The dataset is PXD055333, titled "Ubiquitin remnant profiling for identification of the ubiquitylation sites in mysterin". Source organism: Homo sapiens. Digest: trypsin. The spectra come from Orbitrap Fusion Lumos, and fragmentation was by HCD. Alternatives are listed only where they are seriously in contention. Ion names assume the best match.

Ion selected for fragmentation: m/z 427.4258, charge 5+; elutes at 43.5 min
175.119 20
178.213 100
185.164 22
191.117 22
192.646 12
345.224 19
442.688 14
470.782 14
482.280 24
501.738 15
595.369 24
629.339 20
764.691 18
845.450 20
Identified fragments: y1 +R = 175.12 | y3 +VA = 345.22 | y4 +H = 482.28 | y5 +L = 595.37 | y14^2 = 845.45 | a2 = 185.16
Top candidate: VIAC[+57.0215]QK[+114.0429]TAHDSNVLHVAR (0.90)
Modified residues: carbamidomethylation on C4 and a diglycine remnant of ubiquitin on K6
Elemental formula: C89H149N31O28S
Mass error: +0.8 ppm
Source protein: WD repeat-containing protein 41 (WDR41, Q9HAD4)
Protein positions: 314-331
Residues the ladder does not order: V1-C4, Q5-V13, V16-A17